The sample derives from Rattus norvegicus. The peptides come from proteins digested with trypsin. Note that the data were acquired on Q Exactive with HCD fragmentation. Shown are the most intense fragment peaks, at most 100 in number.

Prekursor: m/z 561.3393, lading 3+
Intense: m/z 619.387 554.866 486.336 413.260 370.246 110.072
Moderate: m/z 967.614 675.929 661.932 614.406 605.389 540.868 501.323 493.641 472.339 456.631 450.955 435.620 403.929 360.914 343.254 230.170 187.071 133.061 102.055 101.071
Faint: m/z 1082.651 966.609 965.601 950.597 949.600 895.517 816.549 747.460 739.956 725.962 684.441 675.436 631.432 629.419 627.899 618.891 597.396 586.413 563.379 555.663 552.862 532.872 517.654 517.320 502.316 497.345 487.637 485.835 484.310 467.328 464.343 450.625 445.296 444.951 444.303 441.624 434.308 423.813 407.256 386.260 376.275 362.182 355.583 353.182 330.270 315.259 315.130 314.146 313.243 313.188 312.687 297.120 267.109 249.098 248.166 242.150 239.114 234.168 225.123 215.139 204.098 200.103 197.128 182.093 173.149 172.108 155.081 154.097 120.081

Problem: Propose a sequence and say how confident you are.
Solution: (+229.16)-LTGIK(+229.16)HELQAN
How sure: 99%

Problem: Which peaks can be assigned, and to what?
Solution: 486.336: b5²⁺ | 110.072: Imm-H | 554.866: b6²⁺ | 619.387: b7²⁺ | 230.170: intact tag | 133.061: y1 | 501.323: b3 | 675.929: b8²⁺ | 614.406: b4 | 102.055: Imm-E | 187.071: y2-NH3 | 101.071: Imm-Q | 343.254: b1 | 739.956: b9²⁺ | 204.098: y2 | 242.150: internal LQ | 267.109: internal HE | 314.146: y3-H2O | 586.413: a4 | 200.103: internal QA | 444.303: b2 | 315.259: a1 | 172.108: internal QA-CO | 555.663: precursor-NH3³⁺ | 313.188: internal LQA | 239.114: internal HE-CO | 315.130: y3-NH3 | 249.098: internal HE-H2O | 629.419: internal TGIK(+229.16)

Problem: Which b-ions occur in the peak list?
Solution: b1, b2, b3, b4, b5, b6, b7, b8 and b9.

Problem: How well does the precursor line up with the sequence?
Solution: The calculated m/z is 561.3382, so the error is +1.9 ppm.

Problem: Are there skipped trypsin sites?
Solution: Cleavage was missed after K5, for a total of 1.

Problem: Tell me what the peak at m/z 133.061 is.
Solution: Peak m/z 133.061 -> y1: the last residue (N), charge 1+.